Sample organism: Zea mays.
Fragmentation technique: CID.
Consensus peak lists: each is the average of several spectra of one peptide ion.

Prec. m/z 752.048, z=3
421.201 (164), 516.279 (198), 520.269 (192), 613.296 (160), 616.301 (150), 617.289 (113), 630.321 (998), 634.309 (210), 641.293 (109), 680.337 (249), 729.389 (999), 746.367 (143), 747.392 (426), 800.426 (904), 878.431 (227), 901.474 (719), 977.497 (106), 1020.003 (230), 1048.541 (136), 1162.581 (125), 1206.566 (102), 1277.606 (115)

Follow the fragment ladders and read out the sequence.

Neutral mass 2253.122 Da (precursor m/z 752.048, 3+).

Start at 19.018 (water plus a proton) and follow the y series from the C-terminus:
y? 516.279: +497.261 = an open gap
y? 630.321: +114.042 = N
y? 729.389: +99.068 = V
y? 800.426: +71.037 = A
y? 901.474: +101.048 = T
y? 1048.541: +147.067 = F
y? 1162.581: +114.040 = a gap consistent with N, or G + G
y? 1277.606: +115.025 = D
From the last y ion to the whole peptide (MH+): 976.52 = an open gap

b series | from N-terminus | start H+ (1.007):
b? 421.201: +420.194 = an open gap
b? 520.269: +99.068 = V
b? 634.309: +114.040 = N
b? 747.392: +113.083 = L/I
b? 878.431: +131.039 = M
b? 977.497: +99.066 = V
b? 1206.566: +229.069 = tentatively D + N, order unknown

From these steps alone: [420.194 Da]VNLMVD[114.040 Da]FTAVN[497.261 Da]. Mass does not tell L from I, so L stands for either.

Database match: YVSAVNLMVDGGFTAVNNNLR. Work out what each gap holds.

420.194: YVSA, 420.201 by calculation
114.040: GG, 114.043 by calculation
497.261: NNLR, 497.271 by calculation
The whole peptide comes to 2253.121 Da, against 2253.122 measured.

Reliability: 0.99
Peaks accounted for:
y(4): 516.28
y(5) +N: 630.32
y(6) +V: 729.39
y(7) +A: 800.43
y(8) +T: 901.47
y(9) +F: 1048.54
y(11) +GG: 1162.58
y(12) +D: 1277.61
b(4): 421.20
b(5) +V: 520.27
b(6) +N: 634.31
b(7) +L: 747.39
b(8) +M: 878.43
b(9) +V: 977.50
b(12) +DGG: 1206.57
y(5)-NH3: 613.30
b(6)-H2O: 616.30
b(6)-NH3: 617.29
prec-NH3+++: 746.37